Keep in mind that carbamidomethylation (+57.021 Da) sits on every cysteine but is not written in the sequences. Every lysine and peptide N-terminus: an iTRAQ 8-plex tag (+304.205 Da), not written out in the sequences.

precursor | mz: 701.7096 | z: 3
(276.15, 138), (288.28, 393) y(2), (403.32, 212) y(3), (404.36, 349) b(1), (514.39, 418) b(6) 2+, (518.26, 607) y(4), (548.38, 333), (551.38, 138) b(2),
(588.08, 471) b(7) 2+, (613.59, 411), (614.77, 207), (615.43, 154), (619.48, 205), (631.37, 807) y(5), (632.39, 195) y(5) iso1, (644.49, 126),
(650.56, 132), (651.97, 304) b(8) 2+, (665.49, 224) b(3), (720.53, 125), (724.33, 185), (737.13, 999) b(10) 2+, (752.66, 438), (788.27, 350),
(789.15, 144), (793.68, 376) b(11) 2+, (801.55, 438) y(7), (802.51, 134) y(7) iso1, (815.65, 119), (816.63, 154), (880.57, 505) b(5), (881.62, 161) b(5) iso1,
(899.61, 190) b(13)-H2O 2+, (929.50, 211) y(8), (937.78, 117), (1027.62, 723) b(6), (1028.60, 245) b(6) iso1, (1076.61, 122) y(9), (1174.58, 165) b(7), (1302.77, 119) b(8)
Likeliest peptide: VFNSQFFQVAIDDLR
Confidence: 0.99
Could also be: none
Mods: only the fixed ones | Calculated mass: 2102.1103 Da | Mass error: -1.6 ppm | Intensity explained: 72% | Bond coverage: 11 of 14 | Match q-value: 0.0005 | Protein: Scm-like with four mbt domains 2 (Sfmbt2, A0A8I5Y8B8) | Protein positions: 324-338

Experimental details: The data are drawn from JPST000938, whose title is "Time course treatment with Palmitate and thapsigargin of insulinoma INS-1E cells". The sample material stems from Rattus rattus. Recorded for this sample: material: INS-1E insulinoma cells; strain: INS-1E. The peptides come from proteins digested with trypsin. Run on LTQ Orbitrap Velos, fragmented with CID. MS2 resolution: low (0.5 m/z tolerance).